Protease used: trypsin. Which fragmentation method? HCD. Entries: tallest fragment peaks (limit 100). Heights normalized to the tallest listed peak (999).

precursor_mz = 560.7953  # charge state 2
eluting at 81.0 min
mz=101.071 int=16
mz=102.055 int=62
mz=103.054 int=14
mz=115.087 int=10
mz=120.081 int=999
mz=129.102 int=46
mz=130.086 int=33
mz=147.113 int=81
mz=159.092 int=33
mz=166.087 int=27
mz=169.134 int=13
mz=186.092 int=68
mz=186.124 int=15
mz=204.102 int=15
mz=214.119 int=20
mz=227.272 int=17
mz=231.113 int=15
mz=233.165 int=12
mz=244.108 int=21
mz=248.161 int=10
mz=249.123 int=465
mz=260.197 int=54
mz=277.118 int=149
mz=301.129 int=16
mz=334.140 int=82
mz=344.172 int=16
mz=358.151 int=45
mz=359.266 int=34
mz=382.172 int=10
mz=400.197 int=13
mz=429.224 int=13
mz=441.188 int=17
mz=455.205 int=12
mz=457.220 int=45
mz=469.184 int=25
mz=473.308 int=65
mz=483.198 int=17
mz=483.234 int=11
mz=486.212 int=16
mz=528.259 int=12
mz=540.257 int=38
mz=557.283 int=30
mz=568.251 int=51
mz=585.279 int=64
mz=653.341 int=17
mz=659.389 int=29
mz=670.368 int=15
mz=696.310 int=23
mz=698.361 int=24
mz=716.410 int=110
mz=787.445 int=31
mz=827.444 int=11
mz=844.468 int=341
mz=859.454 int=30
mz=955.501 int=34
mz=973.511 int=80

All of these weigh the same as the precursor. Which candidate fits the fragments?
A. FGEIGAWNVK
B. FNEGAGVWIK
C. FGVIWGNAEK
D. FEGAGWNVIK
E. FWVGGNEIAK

Selected: D, FEGAGWNVIK.

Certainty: 99%
Fragment matches:
imm. E 102.055
imm. F 120.081
y1-H2O 129.102
y1-NH3 130.086
y1 147.113
imm. W 159.092
NV-CO internal 186.124
NV internal 214.119
GW internal 244.108
a2 249.123
y2 260.197
b2 277.118
WN internal 301.129
b3 334.140
GWN internal 358.151
y3 359.266
WNV internal 400.197
GWNV internal 457.220
y4 473.308
y5 659.389
y6 716.410
y7 787.445
y8-NH3 827.444
y8 844.468
y9-H2O 955.501
y9 973.511